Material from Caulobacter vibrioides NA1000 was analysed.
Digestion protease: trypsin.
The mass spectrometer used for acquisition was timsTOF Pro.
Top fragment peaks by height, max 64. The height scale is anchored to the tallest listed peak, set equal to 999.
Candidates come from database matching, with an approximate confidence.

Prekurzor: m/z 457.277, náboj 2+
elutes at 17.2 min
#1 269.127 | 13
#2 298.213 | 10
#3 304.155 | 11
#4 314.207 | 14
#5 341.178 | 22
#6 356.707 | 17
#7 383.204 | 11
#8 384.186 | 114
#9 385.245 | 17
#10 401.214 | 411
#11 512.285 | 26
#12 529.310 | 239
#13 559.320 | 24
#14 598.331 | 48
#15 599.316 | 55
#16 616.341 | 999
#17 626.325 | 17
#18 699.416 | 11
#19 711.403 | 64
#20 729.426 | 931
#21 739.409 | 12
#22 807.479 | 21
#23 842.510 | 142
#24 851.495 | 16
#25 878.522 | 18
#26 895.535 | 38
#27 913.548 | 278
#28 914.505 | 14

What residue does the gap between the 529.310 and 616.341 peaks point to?
Gap of 87.031 observed, consistent with residue mass 87.032 for serine (S).

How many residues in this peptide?
8 residues long.

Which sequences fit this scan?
{"ALLSKPER": "confident"}

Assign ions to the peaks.
401.214 is y3; 529.310 is y4; 616.341 is y5; 729.426 is y6; 842.510 is y7; 298.213 is b3; 385.245 is b4; 383.204 is y3-18; 384.186 is y3-17; 512.285 is y4-17; 598.331 is y5-18; 599.316 is y5-17; 356.707 is y6-17^2; 913.548 is precursor; 314.207 is internal-LLS